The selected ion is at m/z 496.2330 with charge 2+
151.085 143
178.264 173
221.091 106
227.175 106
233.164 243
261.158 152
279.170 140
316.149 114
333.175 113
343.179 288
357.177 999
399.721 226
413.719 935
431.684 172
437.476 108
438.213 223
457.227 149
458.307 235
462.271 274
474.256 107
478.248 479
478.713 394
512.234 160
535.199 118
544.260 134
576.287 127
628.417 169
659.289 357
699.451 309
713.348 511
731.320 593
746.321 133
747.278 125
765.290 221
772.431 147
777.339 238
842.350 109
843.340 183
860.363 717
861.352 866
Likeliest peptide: IIDDSDSNL
Certainty: 0.60
Alternatives: ILDDSDSNL (confidence 0.35)
I/L variants: identical fragment masses.
Measured neutral mass: 990.451 Da
Assigned peaks (first sequence):
227.175	b2
316.149	y3-NH3
333.175	y3
457.227	b4
544.260	b5
659.289	b6
746.321	b7
747.278	y7-H2O
765.290	y7
842.350	b8-H2O
843.340	b8-NH3
860.363	b8
861.352	y8-NH3

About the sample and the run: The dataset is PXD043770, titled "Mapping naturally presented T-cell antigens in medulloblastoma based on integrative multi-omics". Sample origin: Homo sapiens. Recorded for this sample: material: brain tumor tissue; clinical group: medulloblastoma; extract: HLA class I immunoprecipitation (W6/32). The peptides under study were measured in the absence of a protease digestion step. Mass spectrometer Orbitrap Fusion Lumos, fragmentation CID.